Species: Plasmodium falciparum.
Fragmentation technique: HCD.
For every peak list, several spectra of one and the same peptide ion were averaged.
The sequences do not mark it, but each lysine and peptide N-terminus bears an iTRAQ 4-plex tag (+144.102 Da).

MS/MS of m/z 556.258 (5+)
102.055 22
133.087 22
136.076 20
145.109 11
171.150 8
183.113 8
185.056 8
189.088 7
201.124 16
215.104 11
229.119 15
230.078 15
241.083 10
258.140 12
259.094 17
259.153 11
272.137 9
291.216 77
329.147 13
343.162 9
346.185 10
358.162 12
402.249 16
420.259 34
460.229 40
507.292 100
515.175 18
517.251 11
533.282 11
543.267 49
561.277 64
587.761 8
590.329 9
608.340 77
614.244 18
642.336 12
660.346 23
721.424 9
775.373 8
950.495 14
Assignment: NSNTVDS(ph)SENVEEVVDNLTSEK [low, 55%]; else NSNTVDSS(ph)ENVEEVVDNLTSEK [low, 40%]
The doubt is over which residue is modified.
What each peak is for the leading candidate: 102.055 -> Imm-E | 145.109 -> intact tag | 183.113 -> internal TV-H2O | 189.088 -> internal TS | 201.124 -> internal TV | 215.104 -> internal VD | 229.119 -> internal VE | 230.078 -> internal DN | 241.083 -> internal EE-H2O | 259.094 -> internal EE | 259.153 -> b1 | 291.216 -> y1 | 329.147 -> internal VDN | 343.162 -> internal ENV | 346.185 -> b2 | 358.162 -> internal VEE | 402.249 -> y2-H2O | 420.259 -> y2 | 460.229 -> b3 | 507.292 -> y3 | 533.282 -> a4 | 543.267 -> b4-H2O | 561.277 -> b4 | 590.329 -> y4-H2O | 608.340 -> y4 | 642.336 -> b5-H2O | 660.346 -> b5 | 721.424 -> y5 | 775.373 -> b6 | 950.495 -> y7